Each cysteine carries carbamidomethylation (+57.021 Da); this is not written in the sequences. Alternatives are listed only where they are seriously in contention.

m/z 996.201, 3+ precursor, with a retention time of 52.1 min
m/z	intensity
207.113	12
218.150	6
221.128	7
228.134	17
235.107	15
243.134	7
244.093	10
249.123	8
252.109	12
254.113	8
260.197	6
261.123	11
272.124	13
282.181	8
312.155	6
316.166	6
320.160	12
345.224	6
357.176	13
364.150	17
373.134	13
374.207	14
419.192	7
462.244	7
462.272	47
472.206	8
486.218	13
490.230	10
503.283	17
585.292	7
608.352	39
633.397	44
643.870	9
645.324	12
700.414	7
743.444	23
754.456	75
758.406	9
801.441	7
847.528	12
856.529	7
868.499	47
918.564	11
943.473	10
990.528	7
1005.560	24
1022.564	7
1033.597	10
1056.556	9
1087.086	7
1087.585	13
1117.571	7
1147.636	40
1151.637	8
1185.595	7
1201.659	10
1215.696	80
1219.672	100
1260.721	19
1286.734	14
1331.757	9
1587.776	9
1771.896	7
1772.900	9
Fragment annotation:
y3	345.224
y8	754.456
y9	868.499
y10	1005.560
y10^2	503.283
y12	1215.696
y12^2	608.352
y13	1286.734
y13^2	643.870
y14^2	700.414
y16^2	801.441
y20^2	1022.564
y21^2	1087.086
y23^2	1201.659
b2	228.134
b3	357.176
b4	486.218
b5	585.292
b8	943.473
b9	1056.556
b10	1185.595
b14	1587.776
b16	1771.896
p-NH3^3	990.528
internal EI	243.134
internal NE	244.093
internal HN	252.109
internal LAP	282.181
internal NEE	373.134
internal PLHN	462.244
internal NEEV	472.206
y21^2 isotope	1087.585
b16 isotope	1772.900
Shortlist:
  INEEVTKEIESLSDLAPLHNPAGAIGIR, probability 99%
Mods: none | Elemental formula: C130H216N36O44 | Organism: Aliivibrio salmonicida | Stretches of unproven order: I1-N2, T6-K7, S11-L12, S13-D14, P17-L18, P21-I25, G26-R28

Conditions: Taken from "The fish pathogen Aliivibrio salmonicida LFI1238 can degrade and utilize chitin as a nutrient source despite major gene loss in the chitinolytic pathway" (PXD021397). Organism of origin: Aliivibrio salmonicida LFI1238. The sample: strain: LFI1238; medium: minimal medium with 1% beta-chitin as sole carbon source; time: mid-exponential phase. The digest was prepared with trypsin. Acquired on Q Exactive with HCD.